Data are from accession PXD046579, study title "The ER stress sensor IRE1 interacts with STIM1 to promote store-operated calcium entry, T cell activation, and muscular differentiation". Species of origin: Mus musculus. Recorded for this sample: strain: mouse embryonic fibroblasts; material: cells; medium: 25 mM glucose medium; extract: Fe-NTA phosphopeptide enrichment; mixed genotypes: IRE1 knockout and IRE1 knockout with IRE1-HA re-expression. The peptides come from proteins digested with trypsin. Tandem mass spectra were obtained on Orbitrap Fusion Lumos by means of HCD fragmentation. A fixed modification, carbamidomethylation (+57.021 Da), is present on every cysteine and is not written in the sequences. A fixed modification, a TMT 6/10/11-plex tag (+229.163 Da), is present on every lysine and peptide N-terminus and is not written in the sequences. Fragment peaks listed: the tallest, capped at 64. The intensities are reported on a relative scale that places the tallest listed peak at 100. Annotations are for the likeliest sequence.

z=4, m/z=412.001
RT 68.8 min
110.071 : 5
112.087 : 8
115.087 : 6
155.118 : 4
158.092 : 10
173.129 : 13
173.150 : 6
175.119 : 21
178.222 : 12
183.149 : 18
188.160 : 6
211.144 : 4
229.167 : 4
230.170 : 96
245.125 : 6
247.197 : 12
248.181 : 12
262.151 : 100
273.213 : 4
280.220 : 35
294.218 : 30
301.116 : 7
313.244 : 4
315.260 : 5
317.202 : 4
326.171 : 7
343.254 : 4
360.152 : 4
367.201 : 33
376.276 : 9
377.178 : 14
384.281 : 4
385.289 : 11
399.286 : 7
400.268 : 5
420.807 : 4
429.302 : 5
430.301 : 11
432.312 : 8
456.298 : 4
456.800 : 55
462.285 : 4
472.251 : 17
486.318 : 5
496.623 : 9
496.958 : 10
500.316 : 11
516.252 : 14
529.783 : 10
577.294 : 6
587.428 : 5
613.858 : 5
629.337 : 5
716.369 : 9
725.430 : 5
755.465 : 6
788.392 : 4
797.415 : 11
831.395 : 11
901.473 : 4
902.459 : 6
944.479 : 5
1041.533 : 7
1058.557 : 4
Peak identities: [(175.119, "y1 +R"), (262.151, "y2 +S"), (377.178, "y3 +D"), (367.201, "y6++ +SLR"), (1058.557, "y9 +PID"), (529.783, "y9++"), (587.428, "b1 +K"), (294.218, "b1++"), (399.286, "b3++ +PI"), (456.800, "b4++ +D"), (500.316, "b5++ +S"), (158.092, "y1-NH3"), (245.125, "y2-NH3"), (360.152, "y3-NH3"), (516.252, "y4-NH3"), (629.337, "y5-NH3"), (716.369, "y6-NH3"), (831.395, "y7-NH3"), (944.479, "y8-NH3"), (472.251, "y8-H2O++"), (1041.533, "y9-NH3"), (183.149, "internal PI-CO"), (211.144, "internal PI"), (326.171, "internal PID"), (112.087, "imm R-NH3"), (230.170, "intact tag")]
Peptide call: KPIDSLRDSR
Confidence: almost certain
Could also be: none found
Elemental formula: C65[13C]8H127N19[15N]2O21 | Calculated mass: 1643.9724 Da | Share of listed intensity explained: 64% | Cleavages seen: 7 of 9 | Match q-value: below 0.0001 | Protein: Serine/arginine repetitive matrix protein 2 (Srrm2, Q8BTI8) | Residues: 2634-2643 | Residues whose order the peaks leave open: P2-I3, L6-R7